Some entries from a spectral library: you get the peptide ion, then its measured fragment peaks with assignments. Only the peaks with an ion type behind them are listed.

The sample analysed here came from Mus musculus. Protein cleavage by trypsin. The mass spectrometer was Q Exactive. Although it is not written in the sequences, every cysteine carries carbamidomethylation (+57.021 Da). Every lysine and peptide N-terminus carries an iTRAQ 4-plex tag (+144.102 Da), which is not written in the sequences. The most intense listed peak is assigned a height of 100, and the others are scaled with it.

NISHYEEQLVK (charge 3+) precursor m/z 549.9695
110.071	37	H immonium
136.076	100	Y immonium
145.108	12	intact tag
258.108	9	EQ internal
259.152	16	b1
265.118	11	YE-CO internal
289.662	11	b4-H2O++
291.215	97	y1
293.113	12	YE internal
298.667	47	b4++
372.236	21	b2
380.199	19	b5++
390.283	78	y2
441.258	37	b3-H2O
444.720	43	b6++
459.269	46	b3
503.367	41	y3
509.242	30	b7++
568.333	31	a4
573.270	13	b8++
578.317	33	b4-H2O
596.328	57	b4
613.413	7	y4-H2O
614.400	24	y4-NH3
631.427	13	y4
742.459	8	y5-H2O
759.392	6	b5
760.468	17	y5
871.504	6	y6-H2O
888.433	7	b6
889.513	14	y6
1017.474	7	b7
1052.575	6	y7
How sure: 99%

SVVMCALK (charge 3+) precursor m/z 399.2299
104.053	18	M immonium
133.043	28	C(cam) immonium
145.108	12	intact tag
204.080	8	CA-CO internal
232.075	4	CA internal
232.140	26	b1
274.188	4	y1-NH3
291.215	100	y1
303.215	14	a2
313.200	5	b2-H2O
331.210	78	b2
402.284	25	a3
404.299	55	y2
430.278	91	b3
475.336	23	y3
533.325	4	a4
561.319	11	b4
635.364	7	y4
How sure: 99%

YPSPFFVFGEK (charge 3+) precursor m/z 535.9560
120.081	100	F immonium
136.076	6	Y immonium
145.109	13	intact tag
245.128	6	PF internal
291.214	45	y1
308.172	14	b1
401.218	5	y9+++
402.247	7	y2-H2O
420.257	16	y2
429.212	9	PSPF internal
474.246	14	b3-H2O
477.278	66	y3
492.258	34	b3
624.347	55	y4
708.383	12	a5
723.420	10	y5
736.379	52	b5
855.452	13	a6
883.447	25	b6
How sure: 99%

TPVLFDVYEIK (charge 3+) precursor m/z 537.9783
120.081	59	F immonium
136.076	40	Y immonium
145.108	14	intact tag
169.133	6	PV-CO internal
197.128	9	PV internal
246.156	11	b1
263.102	12	FD internal
265.118	7	YE-CO internal
291.215	100	y1
293.113	6	YE internal
310.212	5	PVL internal
376.186	4	LFD internal
404.299	61	y2
414.283	5	a3
442.278	29	b3
515.331	16	y3-H2O
527.367	5	a4
533.343	21	y3
555.362	30	b4
572.308	12	PVLFD internal
696.405	25	y4
702.431	6	b5
817.458	50	b6
916.527	7	b7
How sure: 99%